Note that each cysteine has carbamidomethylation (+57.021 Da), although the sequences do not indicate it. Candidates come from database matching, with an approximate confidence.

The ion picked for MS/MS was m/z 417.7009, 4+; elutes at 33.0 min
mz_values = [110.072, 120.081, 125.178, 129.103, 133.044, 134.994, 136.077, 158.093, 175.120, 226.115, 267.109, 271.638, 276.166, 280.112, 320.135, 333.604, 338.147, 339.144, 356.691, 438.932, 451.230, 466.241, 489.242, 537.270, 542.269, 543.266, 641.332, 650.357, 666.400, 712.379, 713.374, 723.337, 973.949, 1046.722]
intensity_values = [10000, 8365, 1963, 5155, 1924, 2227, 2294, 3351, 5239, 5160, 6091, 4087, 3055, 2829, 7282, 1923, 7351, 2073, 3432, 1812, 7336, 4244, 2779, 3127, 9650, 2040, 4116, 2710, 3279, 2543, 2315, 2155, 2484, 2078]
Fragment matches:
175.120: y1+
276.166: y2+
542.269: y4+
271.638: y4++
641.332: y5+
712.379: y6+
356.691: y6++
267.109: b2+
338.147: b3+
451.230: b4+
226.115: b4++
158.093: y1-NH3+
320.135: b3-H2O+
339.144: b6-NH3++
110.072: imm H
120.081: imm F
Best candidate: HEALENDFAVHETR
Match probability: 0.99
Formula: C71H106N22O25
Precursor error: +2.7 ppm
Matched intensity: 65%
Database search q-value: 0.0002
Source protein: Spectrin alpha chain, erythrocytic 1 (SPTA1, P02549)
Organism: Homo sapiens
Measured neutral mass: 1666.774 Da
Order taken from the database: H1-E2, E5-F8, H11-E12

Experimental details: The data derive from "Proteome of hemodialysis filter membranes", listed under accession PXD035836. Species of origin: Homo sapiens. Cleaved with trypsin. Frag. method: HCD.